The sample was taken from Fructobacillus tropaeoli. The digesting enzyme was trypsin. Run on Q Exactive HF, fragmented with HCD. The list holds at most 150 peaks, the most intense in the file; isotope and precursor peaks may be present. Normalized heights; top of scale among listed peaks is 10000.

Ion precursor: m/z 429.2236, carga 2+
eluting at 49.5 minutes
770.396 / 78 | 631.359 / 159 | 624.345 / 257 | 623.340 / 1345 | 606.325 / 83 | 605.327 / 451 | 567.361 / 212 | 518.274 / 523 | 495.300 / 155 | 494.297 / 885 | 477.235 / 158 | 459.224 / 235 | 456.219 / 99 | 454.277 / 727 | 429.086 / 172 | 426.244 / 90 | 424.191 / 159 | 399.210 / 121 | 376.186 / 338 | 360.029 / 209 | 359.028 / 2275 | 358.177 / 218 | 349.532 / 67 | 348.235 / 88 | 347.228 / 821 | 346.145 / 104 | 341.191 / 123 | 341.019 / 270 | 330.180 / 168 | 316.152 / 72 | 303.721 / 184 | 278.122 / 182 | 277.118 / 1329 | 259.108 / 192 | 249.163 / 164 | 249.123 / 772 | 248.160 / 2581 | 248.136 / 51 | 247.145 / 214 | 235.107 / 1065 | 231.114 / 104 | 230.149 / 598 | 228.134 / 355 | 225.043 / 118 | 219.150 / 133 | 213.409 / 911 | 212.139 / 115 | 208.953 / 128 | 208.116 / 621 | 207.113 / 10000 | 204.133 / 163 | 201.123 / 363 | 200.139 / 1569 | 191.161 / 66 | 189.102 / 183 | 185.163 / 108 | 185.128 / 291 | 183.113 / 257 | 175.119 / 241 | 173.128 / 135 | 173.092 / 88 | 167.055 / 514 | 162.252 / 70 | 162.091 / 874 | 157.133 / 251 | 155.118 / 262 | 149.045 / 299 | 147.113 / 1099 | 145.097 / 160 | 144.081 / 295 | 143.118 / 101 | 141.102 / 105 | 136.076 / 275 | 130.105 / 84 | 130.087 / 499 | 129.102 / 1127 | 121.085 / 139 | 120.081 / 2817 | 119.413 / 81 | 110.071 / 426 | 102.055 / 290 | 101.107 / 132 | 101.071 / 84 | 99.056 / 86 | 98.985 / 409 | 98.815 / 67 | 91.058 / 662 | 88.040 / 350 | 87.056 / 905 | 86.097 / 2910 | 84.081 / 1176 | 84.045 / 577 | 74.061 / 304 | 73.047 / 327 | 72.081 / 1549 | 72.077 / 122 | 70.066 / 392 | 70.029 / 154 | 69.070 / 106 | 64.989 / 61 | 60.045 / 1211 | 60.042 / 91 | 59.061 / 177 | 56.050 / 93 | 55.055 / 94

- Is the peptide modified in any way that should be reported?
  No, there is none to report.

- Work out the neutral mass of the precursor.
  The expression (m/z − 1.00728) × 2 evaluates to 856.433 Da.

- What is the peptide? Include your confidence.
  SFEFVTK
How sure: 99%
Competing matches: nothing close

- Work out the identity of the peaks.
  60.045 = a1 | 72.081 = imm V | 74.061 = imm T | 84.045 = imm E-18 | 84.081 = imm K-17 | 101.107 = imm K | 102.055 = imm E | 120.081 = imm F | 121.085 = imm F 13C | 129.102 = y1-18 | 130.087 = y1-17 | 130.105 = y1-18 13C | 147.113 = y1 | 173.128 = int VT-28 | 183.113 = int VT-18 | 201.123 = int VT | 207.113 = a2 | 208.116 = a2 13C | 219.150 = int FV-28 | 230.149 = y2-18 | 235.107 = b2 | 247.145 = int FV | 248.160 = y2 | 249.123 = int FE-28 | 249.163 = y2 13C | 259.108 = int FE-18 | 277.118 = int FE | 278.122 = int FE 13C | 347.228 = y3 | 348.235 = y3 13C | 358.177 = int EFV-18 | 376.186 = int EFV | 477.235 = int EFVT | 494.297 = y4 | 495.300 = y4 13C | 605.327 = y5-18 | 606.325 = y5-18 13C | 623.340 = y5 | 624.345 = y5 13C

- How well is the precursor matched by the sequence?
  The calculated m/z comes out at 429.2238, for an error of -0.5 ppm.

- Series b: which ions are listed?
  b2.

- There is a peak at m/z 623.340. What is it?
  m/z 623.340 corresponds to y5, i.e. the last 5 residues (EFVTK), charge 1+.

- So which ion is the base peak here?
  At m/z 207.113: a2, corresponding to the first 2 residues (SF), charge 1+, minus CO.